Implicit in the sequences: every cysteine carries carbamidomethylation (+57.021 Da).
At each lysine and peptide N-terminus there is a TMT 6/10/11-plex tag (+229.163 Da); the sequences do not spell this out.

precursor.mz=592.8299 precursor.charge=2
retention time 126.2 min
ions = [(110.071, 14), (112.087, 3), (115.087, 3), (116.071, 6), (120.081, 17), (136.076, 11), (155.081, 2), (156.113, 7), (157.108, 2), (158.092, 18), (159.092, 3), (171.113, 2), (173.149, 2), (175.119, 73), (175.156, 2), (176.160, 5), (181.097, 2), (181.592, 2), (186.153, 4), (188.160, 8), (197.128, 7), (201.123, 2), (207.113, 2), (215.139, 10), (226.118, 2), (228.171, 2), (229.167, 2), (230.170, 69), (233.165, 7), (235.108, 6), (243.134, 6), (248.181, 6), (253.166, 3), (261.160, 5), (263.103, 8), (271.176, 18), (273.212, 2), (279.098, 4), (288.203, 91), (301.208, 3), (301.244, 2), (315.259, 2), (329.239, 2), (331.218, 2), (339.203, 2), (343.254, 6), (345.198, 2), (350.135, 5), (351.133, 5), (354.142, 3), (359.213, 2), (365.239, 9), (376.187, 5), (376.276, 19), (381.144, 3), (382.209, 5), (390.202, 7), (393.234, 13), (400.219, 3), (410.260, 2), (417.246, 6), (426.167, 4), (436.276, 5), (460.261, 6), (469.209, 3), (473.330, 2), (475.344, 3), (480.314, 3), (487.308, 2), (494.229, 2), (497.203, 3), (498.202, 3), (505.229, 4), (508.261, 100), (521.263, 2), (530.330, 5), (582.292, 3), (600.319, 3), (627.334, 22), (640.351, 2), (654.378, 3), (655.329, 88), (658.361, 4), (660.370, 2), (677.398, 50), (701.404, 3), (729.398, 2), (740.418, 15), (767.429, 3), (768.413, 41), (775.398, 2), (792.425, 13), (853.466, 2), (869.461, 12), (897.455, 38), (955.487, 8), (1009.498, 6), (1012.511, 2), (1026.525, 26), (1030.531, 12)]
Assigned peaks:
  112.087 R-NH3 immonium
  120.081 F immonium
  136.076 Y immonium
  157.108 y1-H2O
  158.092 y1-NH3
  175.119 y1
  215.139 IE-CO internal
  230.170 intact tag
  233.165 FI-CO internal
  235.108 DF-CO internal
  243.134 IE internal
  261.160 FI internal
  263.103 DF internal
  271.176 y2-NH3
  288.203 y2
  339.203 y5++
  365.239 a1
  376.187 DFI internal
  390.202 FIE internal
  393.234 b1
  400.219 y3-NH3
  417.246 y3
  505.229 DFIE internal
  508.261 b2
  530.330 y4
  627.334 a3
  655.329 b3
  660.370 y5-NH3
  677.398 y5
  740.418 a4
  768.413 b4
  775.398 y6-NH3
  792.425 y6
  869.461 a5
  897.455 b5
Putative IDs: {"YDFIEIR": "99%"}
Formula: C53[13C]4H86N11[15N]O15 | Cleavages seen: 6 of 6 | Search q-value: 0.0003 | Order not fixed by the main ion series: none

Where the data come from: The sample material stems from Sus scrofa domesticus. The sample: material: lung tissue; tmt mix: control and hydrogen sulfide inhalation lung samples; fraction: fraction 4. The digesting enzyme was trypsin. Instrument used: Orbitrap Fusion Lumos. Fragmentation used: HCD.